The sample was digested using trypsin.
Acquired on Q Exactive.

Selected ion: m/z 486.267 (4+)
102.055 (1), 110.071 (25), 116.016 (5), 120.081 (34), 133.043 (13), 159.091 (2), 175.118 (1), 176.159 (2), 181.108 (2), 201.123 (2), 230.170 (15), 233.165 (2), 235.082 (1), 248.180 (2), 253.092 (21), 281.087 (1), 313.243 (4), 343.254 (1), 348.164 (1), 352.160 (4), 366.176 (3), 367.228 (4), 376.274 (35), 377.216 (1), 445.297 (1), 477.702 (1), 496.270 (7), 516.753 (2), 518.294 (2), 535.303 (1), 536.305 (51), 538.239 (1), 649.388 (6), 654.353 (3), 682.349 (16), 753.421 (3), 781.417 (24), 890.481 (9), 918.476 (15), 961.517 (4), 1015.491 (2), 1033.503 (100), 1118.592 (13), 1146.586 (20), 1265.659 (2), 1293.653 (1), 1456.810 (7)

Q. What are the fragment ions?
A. 102.055 = immonium E, 110.071 = immonium H, 120.081 = immonium F, 133.043 = immonium C(cam), 159.091 = immonium W, 230.170 = intact tag, 253.092 = internal HD, 352.160 = internal VHD, 366.176 = internal HDL, 367.228 = b1, 376.274 = y1, 496.270 = b2, 518.294 = y2-H2O, 536.305 = y2, 538.239 = internal WVHD, 649.388 = y3, 654.353 = a3, 682.349 = b3, 753.421 = a4, 781.417 = b4, 890.481 = a5, 918.476 = b5, 1015.491 = b6-H2O, 1033.503 = b6, 1118.592 = a7, 1146.586 = b7, 1265.659 = a8, 1293.653 = b8

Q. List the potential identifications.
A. [TMT6plex]-HEWVHDLFLC[Carbamidomethyl]K[TMT6plex]
Est. probability: 0.99

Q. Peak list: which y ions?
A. y1, y2 and y3.

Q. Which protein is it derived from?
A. Ion transport domain-containing protein (NEMVEDRAFT_v1g244083, A7SB70), residues 246 to 256.

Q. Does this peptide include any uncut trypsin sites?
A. The peptide contains none.